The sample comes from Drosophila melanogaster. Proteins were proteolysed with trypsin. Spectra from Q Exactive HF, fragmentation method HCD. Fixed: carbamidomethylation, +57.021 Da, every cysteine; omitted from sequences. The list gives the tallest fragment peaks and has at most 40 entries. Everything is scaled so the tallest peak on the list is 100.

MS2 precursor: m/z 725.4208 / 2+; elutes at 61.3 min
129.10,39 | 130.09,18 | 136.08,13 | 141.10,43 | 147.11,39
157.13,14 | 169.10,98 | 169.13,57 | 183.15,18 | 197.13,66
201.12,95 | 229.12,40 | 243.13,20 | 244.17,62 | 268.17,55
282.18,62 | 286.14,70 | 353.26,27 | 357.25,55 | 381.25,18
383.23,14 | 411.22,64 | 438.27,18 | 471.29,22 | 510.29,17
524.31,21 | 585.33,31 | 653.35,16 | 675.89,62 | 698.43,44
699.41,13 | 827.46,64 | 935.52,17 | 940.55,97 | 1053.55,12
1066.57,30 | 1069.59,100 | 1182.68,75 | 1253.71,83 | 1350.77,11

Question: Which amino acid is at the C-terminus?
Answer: K = lysine.

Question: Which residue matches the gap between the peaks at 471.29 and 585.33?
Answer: Taking the difference yields 114.04, in agreement with asparagine (N), residue mass 114.04.

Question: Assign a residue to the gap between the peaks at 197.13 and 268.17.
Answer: The distance between the peaks is 71.04, which fits the residue mass of alanine (A), 71.04.

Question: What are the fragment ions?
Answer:
129.10 → y(1)-H2O
130.09 → y(1)-NH3
141.10 → PA-CO internal
147.11 → y(1)
169.10 → PA internal
169.13 → a(2)
197.13 → b(2)
243.13 → LE internal
268.17 → b(3)
282.18 → PAL internal
353.26 → a(4)
357.25 → y(3)
381.25 → b(4)
411.22 → PALE internal
471.29 → y(4)
510.29 → b(5)
524.31 → PALEL internal
585.33 → y(5)
653.35 → PALELE internal
675.89 → y(12)^2
698.43 → y(6)
827.46 → y(7)
940.55 → y(8)
1069.59 → y(9)
1182.68 → y(10)
1253.71 → y(11)
1350.77 → y(12)

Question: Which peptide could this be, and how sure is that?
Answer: VPALELELNNPIK
Certainty: secure